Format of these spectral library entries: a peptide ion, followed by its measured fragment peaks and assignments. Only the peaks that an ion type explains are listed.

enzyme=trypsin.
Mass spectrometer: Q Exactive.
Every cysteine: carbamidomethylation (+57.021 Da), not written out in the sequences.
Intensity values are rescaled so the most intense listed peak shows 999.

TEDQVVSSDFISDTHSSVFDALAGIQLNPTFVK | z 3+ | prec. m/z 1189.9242
246.181(71) y2
300.154(63) internal DAL
328.165(90) internal PTF-18
343.161(198) internal DQV
346.125(270) b3
346.176(41) internal PTF
355.125(150) internal EDQ-18
373.136(86) internal EDQ
393.250(181) y3
437.167(49) internal SSDF
445.244(99) internal PTFV
456.172(64) b4-18
472.204(71) internal EDQV
474.183(554) b4
494.298(48) y4
545.257(160) a5
555.241(300) b5-18
556.225(89) b5-17
573.252(450) b5
591.350(999) y5
672.322(74) b6
705.393(560) y6
818.477(255) y7
928.524(45) y8-18
929.509(85) y8-17
946.536(427) y8
1059.618(47) y9
1116.642(563) y10
1187.679(469) y11
1300.761(87) y12
1371.797(160) y13
1633.896(162) y15
Probability correct: 0.99